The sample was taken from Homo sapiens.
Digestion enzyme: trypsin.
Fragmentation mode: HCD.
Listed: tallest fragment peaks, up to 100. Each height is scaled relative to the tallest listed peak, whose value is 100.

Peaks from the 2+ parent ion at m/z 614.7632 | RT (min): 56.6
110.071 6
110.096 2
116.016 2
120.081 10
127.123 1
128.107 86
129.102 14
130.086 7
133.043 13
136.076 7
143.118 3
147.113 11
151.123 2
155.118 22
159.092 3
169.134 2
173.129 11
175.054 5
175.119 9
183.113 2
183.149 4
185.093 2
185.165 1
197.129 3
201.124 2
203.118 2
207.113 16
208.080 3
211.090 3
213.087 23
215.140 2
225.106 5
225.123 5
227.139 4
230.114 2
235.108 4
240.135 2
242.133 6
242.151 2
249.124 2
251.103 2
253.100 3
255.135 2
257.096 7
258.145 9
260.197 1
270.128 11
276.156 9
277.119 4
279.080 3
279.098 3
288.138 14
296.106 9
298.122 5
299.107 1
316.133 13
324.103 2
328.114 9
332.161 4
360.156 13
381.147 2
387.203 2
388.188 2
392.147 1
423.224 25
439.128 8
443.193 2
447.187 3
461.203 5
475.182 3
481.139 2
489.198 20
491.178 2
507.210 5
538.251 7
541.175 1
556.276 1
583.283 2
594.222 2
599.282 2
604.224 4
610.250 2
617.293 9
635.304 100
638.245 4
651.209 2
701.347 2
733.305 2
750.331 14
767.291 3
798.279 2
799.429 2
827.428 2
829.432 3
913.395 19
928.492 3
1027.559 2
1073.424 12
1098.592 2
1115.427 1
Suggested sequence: (+42.01)-LC(+57.02)YDPDFEK, very strong, 99%
PTMs: acetylation on the N-terminus and carbamidomethylation on C2 | Elemental formula: C55H77N11O19S | Explained intensity: 68% | Backbone bonds with an ion: 8 of 8 | Residues whose order the peaks leave open: none
What each peak is:
120.08 → imm. F
128.11 → a1
129.10 → y1-H2O
130.09 → y1-NH3
133.04 → imm. C(cam)
136.08 → imm. Y
147.11 → y1
185.09 → internal-DP-CO
213.09 → internal-DP
249.12 → internal-FE-CO
251.10 → internal-YD-CO
258.15 → y2-H2O
276.16 → y2
277.12 → internal-FE
279.10 → internal-YD
288.14 → a2
296.11 → internal-C(+57.02)Y-CO
298.12 → b2-H2O
316.13 → b2
324.10 → internal-C(+57.02)Y
328.11 → internal-DPD
360.16 → internal-PDF
392.15 → internal-DFE
423.22 → y3
439.13 → internal-C(+57.02)YD
475.18 → internal-DPDF
489.20 → internal-PDFE
491.18 → internal-YDPD
538.25 → y4
594.22 → b4
617.29 → y5-H2O
635.30 → y5
733.31 → y6-NH3
750.33 → y6
913.40 → y7
1073.42 → y8